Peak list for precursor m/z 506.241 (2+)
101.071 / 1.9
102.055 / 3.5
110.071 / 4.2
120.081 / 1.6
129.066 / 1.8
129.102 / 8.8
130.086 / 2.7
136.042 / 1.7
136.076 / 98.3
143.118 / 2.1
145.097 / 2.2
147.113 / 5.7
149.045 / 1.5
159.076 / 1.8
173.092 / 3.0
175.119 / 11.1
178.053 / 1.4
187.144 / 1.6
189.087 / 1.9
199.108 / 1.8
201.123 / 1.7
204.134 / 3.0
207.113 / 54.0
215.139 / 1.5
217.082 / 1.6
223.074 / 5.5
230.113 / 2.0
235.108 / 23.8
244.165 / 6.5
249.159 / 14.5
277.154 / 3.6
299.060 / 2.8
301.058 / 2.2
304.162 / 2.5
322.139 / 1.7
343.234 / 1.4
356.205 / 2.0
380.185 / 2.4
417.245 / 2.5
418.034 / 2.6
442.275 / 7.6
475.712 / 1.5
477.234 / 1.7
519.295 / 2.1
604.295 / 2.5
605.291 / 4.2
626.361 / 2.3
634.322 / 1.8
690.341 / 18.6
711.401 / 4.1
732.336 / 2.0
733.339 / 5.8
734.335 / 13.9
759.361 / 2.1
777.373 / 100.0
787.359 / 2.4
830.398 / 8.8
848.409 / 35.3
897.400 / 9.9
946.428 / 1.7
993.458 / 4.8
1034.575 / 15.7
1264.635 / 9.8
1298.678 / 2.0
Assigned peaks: 175.119 (y1+ +R), 304.162 (y2+ +E), 417.245 (y3+ +I), 690.341 (y6+ +GDT), 777.373 (y7+ +S), 848.409 (y8+ +A), 235.108 (b2+ +YA), 322.139 (b3+ +S), 759.361 (y7-H2O+), 380.185 (y7-H2O++), 830.398 (y8-H2O+), 207.113 (a2+), 159.076 (AS internal), 187.144 (TI-CO internal), 189.087 (DT-CO internal), 215.139 (TI internal), 217.082 (DT internal), 102.055 (Imm-E), 136.076 (Imm-Y)
Top candidate: YASGDTIER - 0.99
Formula: C42H66N12O17 | Backbone bonds with an ion: 6 of 8 | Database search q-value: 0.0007

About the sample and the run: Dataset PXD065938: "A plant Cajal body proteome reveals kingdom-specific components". Organism of origin: Nicotiana benthamiana. Recorded for this sample: material: leaf nuclear fractions and isolated Cajal bodies; extract: fluorescence-activated sorted nuclei and particles, crosslink reversed; method: label-free, Orbitrap Exploris 480, top20 HCD; pooled peak list. Cleavage enzyme: trypsin. Processing: isotope clusters collapsed and converted to charge 1; other peaks left as measured.